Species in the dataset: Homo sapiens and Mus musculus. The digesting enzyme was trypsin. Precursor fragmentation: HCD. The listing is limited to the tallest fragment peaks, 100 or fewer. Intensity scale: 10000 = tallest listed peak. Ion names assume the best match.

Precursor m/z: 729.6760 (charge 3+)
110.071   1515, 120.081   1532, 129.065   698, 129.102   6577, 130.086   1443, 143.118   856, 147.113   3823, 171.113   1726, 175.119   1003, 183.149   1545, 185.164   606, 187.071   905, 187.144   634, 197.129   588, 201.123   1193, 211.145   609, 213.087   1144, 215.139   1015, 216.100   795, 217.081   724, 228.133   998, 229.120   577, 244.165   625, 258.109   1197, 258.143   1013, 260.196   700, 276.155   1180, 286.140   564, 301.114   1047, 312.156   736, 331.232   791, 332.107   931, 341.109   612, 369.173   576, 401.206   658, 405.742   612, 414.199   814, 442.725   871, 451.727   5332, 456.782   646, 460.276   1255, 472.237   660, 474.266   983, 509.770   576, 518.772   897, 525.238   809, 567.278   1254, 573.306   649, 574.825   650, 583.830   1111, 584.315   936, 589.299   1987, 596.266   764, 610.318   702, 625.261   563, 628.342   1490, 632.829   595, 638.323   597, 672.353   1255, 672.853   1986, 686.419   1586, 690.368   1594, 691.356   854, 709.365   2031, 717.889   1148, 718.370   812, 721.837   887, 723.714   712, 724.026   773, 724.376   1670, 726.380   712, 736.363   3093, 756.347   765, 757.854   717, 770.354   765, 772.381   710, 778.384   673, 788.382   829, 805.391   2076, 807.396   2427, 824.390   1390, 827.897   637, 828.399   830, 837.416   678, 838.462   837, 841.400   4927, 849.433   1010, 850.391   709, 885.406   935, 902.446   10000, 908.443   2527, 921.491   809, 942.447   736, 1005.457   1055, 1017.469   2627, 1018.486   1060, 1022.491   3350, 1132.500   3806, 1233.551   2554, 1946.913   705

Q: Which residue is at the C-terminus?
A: That is lysine (K).

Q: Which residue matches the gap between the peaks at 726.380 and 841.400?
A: The spacing comes out at 115.020. That corresponds to aspartate (D), residue mass 115.027.

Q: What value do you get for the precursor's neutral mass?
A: It is 2186.006 Da, since (m/z − 1.00728) × 3 gives that value.

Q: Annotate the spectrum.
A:
147.11	y1
260.20	y2
331.23	y3
460.28	y4
690.37	y6
805.39	y7
902.45	y8
451.73	y8++
1017.47	y9
1132.50	y10
1233.55	y11
171.11	b2
414.20	b4
726.38	b8
841.40	b9
129.10	y1-H2O
130.09	y1-NH3
672.35	y6-H2O
885.41	y8-NH3
442.73	y8-H2O++
757.85	y14-H2O++
850.39	y16-NH3++
567.28	b6-NH3
638.32	b7-NH3
824.39	b9-NH3
143.12	a2
187.07	EG internal
187.14	LT-CO internal
197.13	LT-H2O internal
201.12	DL-CO internal
213.09	DP internal
215.14	LT internal
217.08	TD internal
229.12	DL internal
258.11	AAD internal
301.11	GNE internal
332.11	TDD internal
401.21	ADLT internal

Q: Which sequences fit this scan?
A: IGNEGLAADLTDDPDTEEALK
Match confidence: 90%

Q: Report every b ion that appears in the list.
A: b2, b4, b8 and b9.

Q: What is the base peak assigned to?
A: The ion observed at m/z 902.446 is y8. It represents the last 8 residues (PDTEEALK), charge 1+.